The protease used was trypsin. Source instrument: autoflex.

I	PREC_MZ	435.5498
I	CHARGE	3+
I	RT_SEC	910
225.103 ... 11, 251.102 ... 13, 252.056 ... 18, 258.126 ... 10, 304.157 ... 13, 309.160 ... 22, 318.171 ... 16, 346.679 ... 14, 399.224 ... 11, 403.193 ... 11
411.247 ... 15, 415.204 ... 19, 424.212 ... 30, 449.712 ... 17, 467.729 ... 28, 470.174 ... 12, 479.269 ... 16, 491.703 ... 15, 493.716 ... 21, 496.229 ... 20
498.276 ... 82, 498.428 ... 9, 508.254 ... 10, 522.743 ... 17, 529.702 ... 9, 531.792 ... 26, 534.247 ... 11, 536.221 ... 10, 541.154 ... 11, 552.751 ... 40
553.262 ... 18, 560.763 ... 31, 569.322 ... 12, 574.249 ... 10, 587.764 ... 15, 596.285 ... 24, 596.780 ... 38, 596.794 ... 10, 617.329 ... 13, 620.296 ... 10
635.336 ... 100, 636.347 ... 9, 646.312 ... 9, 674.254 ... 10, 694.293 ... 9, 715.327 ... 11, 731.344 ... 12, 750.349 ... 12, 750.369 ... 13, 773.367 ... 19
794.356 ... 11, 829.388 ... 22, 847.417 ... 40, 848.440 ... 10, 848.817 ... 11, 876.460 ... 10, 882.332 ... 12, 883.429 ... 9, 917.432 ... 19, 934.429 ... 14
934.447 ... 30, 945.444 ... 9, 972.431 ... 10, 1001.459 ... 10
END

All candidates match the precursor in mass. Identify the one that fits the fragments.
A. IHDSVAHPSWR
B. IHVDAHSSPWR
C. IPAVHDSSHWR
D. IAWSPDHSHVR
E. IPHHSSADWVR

Candidate D.

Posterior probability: 99%
Peak identities: 411.247 = y3; 498.276 = y4; 635.336 = y5; 318.171 = y5(2+); 750.369 = y6; 847.417 = y7; 424.212 = y7(2+); 934.447 = y8; 467.729 = y8(2+); 560.763 = y9(2+); 596.285 = y10(2+); 617.329 = y5-H2O; 415.204 = y7-H2O(2+); 917.432 = y8-NH3; 587.764 = y10-NH3(2+); 258.126 = int. AW